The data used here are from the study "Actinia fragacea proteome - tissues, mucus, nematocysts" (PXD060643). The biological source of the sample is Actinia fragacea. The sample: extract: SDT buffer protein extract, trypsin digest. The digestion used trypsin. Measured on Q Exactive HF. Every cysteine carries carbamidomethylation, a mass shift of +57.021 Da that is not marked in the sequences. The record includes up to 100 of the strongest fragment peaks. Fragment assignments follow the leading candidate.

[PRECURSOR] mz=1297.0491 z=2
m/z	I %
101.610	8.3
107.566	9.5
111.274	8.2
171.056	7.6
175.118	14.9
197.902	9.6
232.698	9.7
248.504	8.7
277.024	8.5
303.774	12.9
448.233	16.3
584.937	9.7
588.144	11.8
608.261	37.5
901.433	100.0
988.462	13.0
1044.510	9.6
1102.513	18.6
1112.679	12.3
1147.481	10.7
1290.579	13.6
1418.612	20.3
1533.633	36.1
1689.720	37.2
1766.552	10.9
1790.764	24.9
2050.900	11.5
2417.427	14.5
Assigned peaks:
- y1 +R, 175.118
- y3 +CL, 448.233
- y4 +C, 608.261
- y7 +PPV, 901.433
- y8 +S, 988.462
- y9 +N, 1102.513
- y12 +SND, 1418.612
- y13 +D, 1533.633
- y15 +GV, 1689.720
- y16 +T, 1790.764
Possible identities:
1. ELDDGCITGVDSNDNSPPVCCLR: 90%
Mods: only the fixed ones
Calculated mass: 2592.0891 Da
Matched intensity: 63%